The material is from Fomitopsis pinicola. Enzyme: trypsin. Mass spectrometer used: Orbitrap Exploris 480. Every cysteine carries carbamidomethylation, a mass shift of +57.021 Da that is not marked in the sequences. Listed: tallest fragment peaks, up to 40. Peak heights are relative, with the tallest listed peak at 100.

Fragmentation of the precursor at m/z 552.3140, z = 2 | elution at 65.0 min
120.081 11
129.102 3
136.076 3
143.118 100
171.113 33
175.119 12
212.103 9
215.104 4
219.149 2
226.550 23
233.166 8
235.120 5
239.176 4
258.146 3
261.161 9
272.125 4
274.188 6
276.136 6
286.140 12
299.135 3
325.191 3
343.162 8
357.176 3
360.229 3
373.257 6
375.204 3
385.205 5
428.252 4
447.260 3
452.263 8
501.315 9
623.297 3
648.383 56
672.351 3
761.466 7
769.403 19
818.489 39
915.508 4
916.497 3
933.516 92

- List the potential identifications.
  AVDGIFQVVR 99%

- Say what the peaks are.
  175.12 y1+ | 274.19 y2+ | 373.26 y3+ | 501.32 y4+ | 648.38 y5+ | 761.47 y6+ | 818.49 y7+ | 933.52 y8+ | 171.11 b2+ | 286.14 b3+ | 343.16 b4+ | 915.51 y8-H2O+ | 916.50 y8-NH3+ | 143.12 a2+ | 258.15 a3+ | 215.10 internal-VD | 272.13 internal-VDG | 276.14 internal-FQ | 375.20 internal-FQV | 120.08 immonium F
Probable second peptide in the scan: IFVISPNIPGYPHAK/3 at m/z 551.64, with 261.16 b2+ | 360.23 b3+ | 452.26 y4+ | 672.35 y6+ | 769.40 y7+